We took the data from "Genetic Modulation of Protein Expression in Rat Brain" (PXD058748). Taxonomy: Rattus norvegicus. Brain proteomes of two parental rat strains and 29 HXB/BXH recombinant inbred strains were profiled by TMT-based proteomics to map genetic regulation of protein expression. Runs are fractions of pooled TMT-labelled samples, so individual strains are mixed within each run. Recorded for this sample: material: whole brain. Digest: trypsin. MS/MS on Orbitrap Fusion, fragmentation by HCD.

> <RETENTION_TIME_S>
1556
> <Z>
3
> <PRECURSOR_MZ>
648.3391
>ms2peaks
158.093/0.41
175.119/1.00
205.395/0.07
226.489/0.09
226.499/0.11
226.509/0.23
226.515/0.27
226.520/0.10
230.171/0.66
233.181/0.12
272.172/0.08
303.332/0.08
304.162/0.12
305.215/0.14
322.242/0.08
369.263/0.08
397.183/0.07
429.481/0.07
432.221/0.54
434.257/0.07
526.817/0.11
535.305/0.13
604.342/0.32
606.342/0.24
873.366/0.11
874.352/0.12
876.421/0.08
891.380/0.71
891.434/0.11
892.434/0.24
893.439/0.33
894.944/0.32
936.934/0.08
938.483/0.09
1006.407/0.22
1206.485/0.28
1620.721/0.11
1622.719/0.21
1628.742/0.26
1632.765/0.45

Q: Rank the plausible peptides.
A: [+304.2071]-K[+304.2071]AEDQDSEQER - confident, 99%

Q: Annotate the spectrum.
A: 158.093 y1-NH3, 175.119 y1, 304.162 y2, 305.215 whole tag, 369.263 b1²⁺, 432.221 y3, 526.817 b4²⁺, 873.366 y7-H2O, 874.352 y7-NH3, 891.380 y7, 1006.407 y8, 1206.485 y10

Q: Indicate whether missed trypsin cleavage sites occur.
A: 1: after K1.